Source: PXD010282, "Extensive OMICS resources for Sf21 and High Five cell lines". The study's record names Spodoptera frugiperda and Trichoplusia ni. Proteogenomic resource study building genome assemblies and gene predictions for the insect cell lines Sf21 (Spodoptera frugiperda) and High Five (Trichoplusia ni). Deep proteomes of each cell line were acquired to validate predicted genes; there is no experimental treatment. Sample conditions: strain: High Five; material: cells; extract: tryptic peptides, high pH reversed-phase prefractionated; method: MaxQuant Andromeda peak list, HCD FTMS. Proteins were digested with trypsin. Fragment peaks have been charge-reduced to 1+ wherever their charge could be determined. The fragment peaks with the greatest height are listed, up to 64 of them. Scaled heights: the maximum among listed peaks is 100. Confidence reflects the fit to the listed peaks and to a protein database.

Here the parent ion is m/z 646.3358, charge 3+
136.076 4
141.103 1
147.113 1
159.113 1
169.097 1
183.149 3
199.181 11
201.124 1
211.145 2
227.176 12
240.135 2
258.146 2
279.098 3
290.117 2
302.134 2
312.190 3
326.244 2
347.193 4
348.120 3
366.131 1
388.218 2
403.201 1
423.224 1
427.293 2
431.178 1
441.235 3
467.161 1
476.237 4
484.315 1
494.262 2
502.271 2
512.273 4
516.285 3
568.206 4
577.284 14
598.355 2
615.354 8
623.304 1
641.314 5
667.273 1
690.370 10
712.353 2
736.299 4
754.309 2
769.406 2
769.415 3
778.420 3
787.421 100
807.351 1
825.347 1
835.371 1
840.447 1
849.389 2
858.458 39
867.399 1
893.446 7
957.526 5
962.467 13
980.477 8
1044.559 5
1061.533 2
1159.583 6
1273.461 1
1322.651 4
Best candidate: ILVTGMYDSVAPLTEAEK [confident, 99%]
Chemical formula: C86H141N19O29S; Theoretical neutral mass: 1935.9863 Da; Mass error: -0.4 ppm; Bond coverage: 15 of 17; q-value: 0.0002; Protein match: Cytosolic non-specific dipeptidase (LOC113492664, A0A7E5VCN0); Protein's organism: Trichoplusia ni; Neutral mass: 1935.986 Da
Matched peaks:
136.076 4 Y immonium
141.103 1 int. AP-CO
147.113 1 y1
159.113 1 unknown
169.097 1 int. AP
183.149 3 int. PL-CO
199.181 11 a2
201.124 1 int. VT
211.145 2 int. PL
227.176 12 b2
240.135 2 unknown
258.146 2 y2-H2O
279.098 3 int. YD
290.117 2 int. TGM
302.134 2 int. DSV
312.190 3 int. PLT
326.244 2 b3
347.193 4 y3
348.120 3 int. YDS-H2O
366.131 1 int. YDS
388.218 2 unknown
403.201 1 unknown
423.224 1 unknown
427.293 2 b4
431.178 1 int. TEAE
441.235 3 int. PLTE
467.161 1 int. GMYD
476.237 4 y4
484.315 1 b5
494.262 2 unknown
502.271 2 unknown
512.273 4 int. PLTEA
516.285 3 unknown
568.206 4 unknown
577.284 14 y5
598.355 2 unknown
615.354 8 b6
623.304 1 unknown
641.314 5 int. PLTEAE
667.273 1 unknown
690.370 10 y6
712.353 2 unknown
736.299 4 unknown
754.309 2 unknown
769.406 2 y7-H2O
769.415 3 unknown
778.420 3 b7
787.421 100 y7
807.351 1 unknown
825.347 1 unknown
835.371 1 unknown
840.447 1 y8-H2O
849.389 2 unknown
858.458 39 y8
867.399 1 unknown
893.446 7 b8
957.526 5 y9
962.467 13 b9-H2O
980.477 8 b9
1044.559 5 y10
1061.533 2 b10-H2O
1159.583 6 y11
1273.461 1 unknown
1322.651 4 y12